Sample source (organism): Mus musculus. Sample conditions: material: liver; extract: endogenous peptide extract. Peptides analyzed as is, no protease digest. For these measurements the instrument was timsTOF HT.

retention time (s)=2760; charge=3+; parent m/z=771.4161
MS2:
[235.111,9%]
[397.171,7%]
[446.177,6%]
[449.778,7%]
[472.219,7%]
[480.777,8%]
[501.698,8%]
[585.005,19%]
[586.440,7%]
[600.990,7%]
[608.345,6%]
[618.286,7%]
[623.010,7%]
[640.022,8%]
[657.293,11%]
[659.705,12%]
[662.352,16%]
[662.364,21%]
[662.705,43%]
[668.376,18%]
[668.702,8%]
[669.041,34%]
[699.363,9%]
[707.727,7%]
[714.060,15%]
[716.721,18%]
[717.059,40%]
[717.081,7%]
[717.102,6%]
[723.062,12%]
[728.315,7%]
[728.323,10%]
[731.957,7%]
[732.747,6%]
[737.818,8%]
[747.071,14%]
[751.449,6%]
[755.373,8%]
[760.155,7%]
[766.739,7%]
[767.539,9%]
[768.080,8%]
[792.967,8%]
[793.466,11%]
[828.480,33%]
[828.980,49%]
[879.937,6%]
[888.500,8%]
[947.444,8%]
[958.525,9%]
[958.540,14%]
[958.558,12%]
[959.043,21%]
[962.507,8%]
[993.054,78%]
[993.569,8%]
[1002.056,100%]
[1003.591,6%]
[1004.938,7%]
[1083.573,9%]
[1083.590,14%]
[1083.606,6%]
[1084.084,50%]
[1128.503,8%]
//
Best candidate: DAGNIFKITGLGVKGIAPYSYAG
Certainty: 0.90
Elemental formula: C107H166N26O31
Intensity explained: 38%
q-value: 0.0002
Protein match: Regucalcin (Rgn, Q64374)
Residues: 277-299
Order not fixed by the main ion series: D1-F6, K7-I16, P18-Y19, A22-G23
Annotated peaks: 397.171 is y4, 618.286 is b6, 657.293 is y6, 728.323 is y7, 792.967 is b16²⁺, 793.466 is b16²⁺+i, 828.480 is b17²⁺, 828.980 is b17²⁺+i, 958.540 is b19²⁺, 959.043 is b19²⁺+i, 993.054 is b20-H2O²⁺, 1002.056 is b20²⁺, 1083.590 is b21²⁺